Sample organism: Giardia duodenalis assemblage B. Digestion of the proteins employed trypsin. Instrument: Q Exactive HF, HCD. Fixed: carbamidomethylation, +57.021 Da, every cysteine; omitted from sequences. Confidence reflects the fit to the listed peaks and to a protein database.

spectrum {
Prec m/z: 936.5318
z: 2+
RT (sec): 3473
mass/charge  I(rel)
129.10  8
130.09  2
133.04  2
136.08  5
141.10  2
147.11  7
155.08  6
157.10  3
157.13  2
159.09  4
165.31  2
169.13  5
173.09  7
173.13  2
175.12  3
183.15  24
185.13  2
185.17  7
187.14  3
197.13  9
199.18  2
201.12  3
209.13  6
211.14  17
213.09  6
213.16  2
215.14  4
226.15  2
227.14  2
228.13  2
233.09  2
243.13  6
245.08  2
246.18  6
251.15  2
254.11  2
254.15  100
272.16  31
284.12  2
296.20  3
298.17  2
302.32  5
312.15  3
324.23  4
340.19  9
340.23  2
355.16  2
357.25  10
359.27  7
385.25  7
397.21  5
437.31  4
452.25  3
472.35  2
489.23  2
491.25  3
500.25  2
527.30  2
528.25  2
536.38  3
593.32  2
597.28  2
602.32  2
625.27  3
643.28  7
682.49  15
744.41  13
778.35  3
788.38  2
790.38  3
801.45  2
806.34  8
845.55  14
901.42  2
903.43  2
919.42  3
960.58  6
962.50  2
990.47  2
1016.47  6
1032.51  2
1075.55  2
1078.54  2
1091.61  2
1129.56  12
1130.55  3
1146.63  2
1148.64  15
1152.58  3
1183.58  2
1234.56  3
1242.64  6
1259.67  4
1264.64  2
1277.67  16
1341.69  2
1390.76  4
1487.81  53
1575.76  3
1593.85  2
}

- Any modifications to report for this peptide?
  Nope.

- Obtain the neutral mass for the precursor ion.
  1871.049 Da. Working: subtract the proton mass 1.00728 from the m/z, then multiply by 2.

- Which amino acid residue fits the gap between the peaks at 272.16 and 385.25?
  A gap of 113.09 fits leucine or isoleucine (L/I), residue mass 113.08.

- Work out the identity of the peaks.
  - y1, 147.11
- y2, 246.18
- y3, 359.27
- y4, 472.35
- y6, 682.49
- y7, 845.55
- y8, 960.58
- y9, 1091.61
- y10, 1148.64
- y11, 1277.67
- y12, 1390.76
- y13, 1487.81
- y13^2, 744.41
- b2, 173.09
- b3, 272.16
- b4, 385.25
- y1-H2O, 129.10
- y1-NH3, 130.09
- y11-H2O, 1259.67
- b2-H2O, 155.08
- b3-H2O, 254.15
- a4, 357.25
- int TV-CO, 173.13
- int IP-CO, 183.15
- int VI-CO, 185.17
- int TV, 201.12
- int IP, 211.14
- int VI, 213.16
- int IE-CO, 215.14
- int IE, 243.13
- int IPI, 324.23
- int PIE, 340.19
- int PIEG, 397.21
- int PLII, 437.31
- int DYPL, 489.23
- int PIEGM, 528.25
- int PLIIV, 536.38
- int PIEGMD, 643.28
- immonium Y, 136.08

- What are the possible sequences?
  1) ATVIPIEGMDYPLIIVK [99%]

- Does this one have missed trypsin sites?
  None were missed.

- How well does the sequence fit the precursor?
  Since the calculated m/z is 936.5312, the error works out to +0.7 ppm.

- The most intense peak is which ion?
  mz=254.15; ion=b3-H2O; description=the first 3 residues (ATV), charge 1+ after loss of water